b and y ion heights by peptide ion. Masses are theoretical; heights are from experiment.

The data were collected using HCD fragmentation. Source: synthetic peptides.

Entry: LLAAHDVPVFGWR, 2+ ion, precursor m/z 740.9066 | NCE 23
175.119 21 y1
227.175 12 b2
298.213 20 b3
369.250 8 b4
418.220 10 y3
506.309 34 b5
556.785 86 y9^2
565.288 7 y4
592.304 31 y10^2
621.336 30 b6
627.823 76 y11^2
684.365 11 y12^2
720.404 53 b7
761.409 100 y6
860.478 34 y7
975.505 68 y8
1063.594 10 b10
1112.564 62 y9
1254.638 23 y11
1306.694 8 b12

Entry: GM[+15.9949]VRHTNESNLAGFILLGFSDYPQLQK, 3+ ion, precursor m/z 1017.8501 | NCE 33
147.113 21 y1
275.171 8 y2
388.255 19 y3
471.217 10 b8^2
514.733 9 b9^2
571.754 68 b10^2
613.367 85 y5
628.296 54 b11^2
663.815 43 b12^2
692.325 100 b13^2
765.860 42 b14^2
776.430 30 y6
822.402 22 b15^2
878.944 14 b16^2
978.489 19 y8
1125.557 20 y9
1182.579 40 y10
1295.663 28 y11
1332.647 10 b24^2
1408.747 10 y12

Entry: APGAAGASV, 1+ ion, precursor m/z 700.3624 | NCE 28
169.097 7 b2
205.118 7 y2
226.119 25 b3
276.155 2 y3
297.156 60 b4
333.177 2 y4
368.193 69 b5
404.214 18 y5
425.214 63 b6
475.251 6 y6
496.251 100 b7
532.273 7 y7
583.283 35 b8
629.325 41 y8

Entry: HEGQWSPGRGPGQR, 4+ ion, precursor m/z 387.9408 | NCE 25
175.119 3 y1
267.109 5 b2
275.488 9 y8^3
303.178 1 y2
304.498 1 y9^3
319.638 2 b5^2
324.130 1 b3
360.199 1 y3
363.154 1 b6^2
364.202 5 y7^2
412.728 100 y8^2
452.189 14 b4
456.244 17 y9^2
457.252 3 y4
514.273 2 y5
549.284 4 y10^2
638.268 6 b5
725.300 1 b6

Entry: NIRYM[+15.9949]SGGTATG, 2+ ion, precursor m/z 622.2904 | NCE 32
177.087 100 y2
228.134 13 b2
248.124 11 y3
384.235 21 b3
391.187 5 b6^2
419.697 4 b7^2
448.208 9 b8^2
498.732 30 b9^2
534.251 4 b10^2
547.299 10 b4
584.774 13 b11^2
694.334 36 b5
781.366 20 b6
838.388 30 b7
895.409 59 b8
996.457 64 b9
1016.447 10 y10
1067.494 68 b10

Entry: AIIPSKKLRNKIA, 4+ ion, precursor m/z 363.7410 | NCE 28
185.128 7 b2
203.139 2 y2
298.213 1 b3
331.234 1 y3
353.233 1 y9^3
357.735 1 y6^2
385.584 73 y10^3
417.275 1 b11^3
421.782 2 y7^2
423.278 16 y11^3
445.277 1 y4
460.973 1 y12^3
485.830 6 y8^2
529.346 20 y9^2
561.361 1 b10^2
577.872 100 y10^2
601.378 1 y5
625.409 1 b11^2
634.414 2 y11^2
714.462 3 y6
842.557 4 y7
970.652 1 y8
1057.684 1 y9

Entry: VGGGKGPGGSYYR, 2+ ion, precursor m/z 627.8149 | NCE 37
136.074 3 imm Y
157.097 3 b2
175.119 10 y1
271.140 5 b4
338.182 3 y2
399.235 5 b5
400.190 5 y7^2
428.701 1 y8^2
456.257 6 b6
492.749 7 y9^2
521.259 3 y10^2
549.770 4 y11^2
578.281 17 y12^2
588.278 1 y4
645.299 4 y5
702.321 9 y6
799.373 51 y7
856.395 100 y8
917.448 1 b11
984.490 3 y9
1041.511 2 y10
1098.533 4 y11
1155.554 6 y12

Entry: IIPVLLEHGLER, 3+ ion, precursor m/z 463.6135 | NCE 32
175.119 22 y1
227.175 45 b2
304.162 5 y2
306.167 29 y5^2
324.228 1 b3
370.688 14 y6^2
417.246 6 y3
423.297 9 b4
427.230 34 y7^2
474.267 58 y4
483.772 100 y8^2
533.306 40 y9^2
581.833 63 y10^2
611.326 66 y5
638.375 1 y11^2
740.369 63 y6
853.453 56 y7
966.537 60 y8
1065.605 11 y9

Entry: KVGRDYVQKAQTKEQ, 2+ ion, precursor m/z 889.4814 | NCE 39
147.076 16 y1
404.214 64 y3
441.293 21 b4
473.759 19 b8^2
505.262 28 y4
556.320 68 b5
573.325 51 b10^2
637.354 39 b11^2
687.878 28 b12^2
704.357 21 y6
719.383 32 b6
816.447 25 b14^2
818.452 84 b7
946.510 100 b8
1074.605 99 b9
1145.643 55 b10
1273.701 41 b11

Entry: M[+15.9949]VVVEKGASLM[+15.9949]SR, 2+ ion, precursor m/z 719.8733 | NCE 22
247.111 31 b2
346.180 44 b3
445.248 38 b4
547.287 27 y10^2
574.291 26 b5
596.821 40 y11^2
680.340 32 y6
737.361 100 y7
865.456 35 y8
994.499 45 y9
1093.567 43 y10